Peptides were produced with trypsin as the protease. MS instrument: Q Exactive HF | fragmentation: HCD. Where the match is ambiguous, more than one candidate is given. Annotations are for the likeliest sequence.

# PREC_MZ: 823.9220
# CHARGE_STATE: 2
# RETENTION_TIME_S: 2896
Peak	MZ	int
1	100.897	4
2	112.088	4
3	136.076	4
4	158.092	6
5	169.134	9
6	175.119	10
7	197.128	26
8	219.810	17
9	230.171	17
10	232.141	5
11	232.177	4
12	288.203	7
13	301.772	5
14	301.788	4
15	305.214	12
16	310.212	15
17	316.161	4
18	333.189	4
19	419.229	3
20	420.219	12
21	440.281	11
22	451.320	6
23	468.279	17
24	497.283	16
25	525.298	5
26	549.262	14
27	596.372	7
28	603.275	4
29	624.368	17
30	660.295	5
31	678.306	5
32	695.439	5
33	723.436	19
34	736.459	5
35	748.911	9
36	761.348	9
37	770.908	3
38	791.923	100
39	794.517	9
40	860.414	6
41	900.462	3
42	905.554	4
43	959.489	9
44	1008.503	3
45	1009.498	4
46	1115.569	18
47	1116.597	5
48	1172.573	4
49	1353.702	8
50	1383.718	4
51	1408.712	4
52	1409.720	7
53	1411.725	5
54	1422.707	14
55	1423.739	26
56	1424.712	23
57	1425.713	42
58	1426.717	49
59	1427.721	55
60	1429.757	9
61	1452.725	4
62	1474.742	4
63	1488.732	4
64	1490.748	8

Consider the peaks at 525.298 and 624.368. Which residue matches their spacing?
Taking the difference yields 99.070, in agreement with valine (V), residue mass 99.068.

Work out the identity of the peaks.
y1 +R: 175.119
y2 +G: 232.141
y3 +T: 333.189
y4 +S: 420.219
y5 +E: 549.262
y6 +E: 678.306
b1 +(+304.21)-Y: 468.279
b2 +G: 525.298
b3 +V: 624.368
b4 +V: 723.436
y1-NH3: 158.092
y3-NH3: 316.161
y6-H2O: 660.295
y7-CH4SO: 761.348
y8-CH4SO: 860.414
y11-CH4SO: 1115.569
a1: 440.281
a3: 596.372
a4: 695.439
precursor-CH4SO^2: 791.923
imm. R-NH3: 112.088
imm. Y: 136.076
whole tag: 305.214

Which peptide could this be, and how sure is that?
{"(+304.21)-YGVVVM(+15.99)EESTGR": "near certain"}

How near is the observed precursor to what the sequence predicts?
By calculation the m/z is 823.9226, which means an error of -0.7 ppm.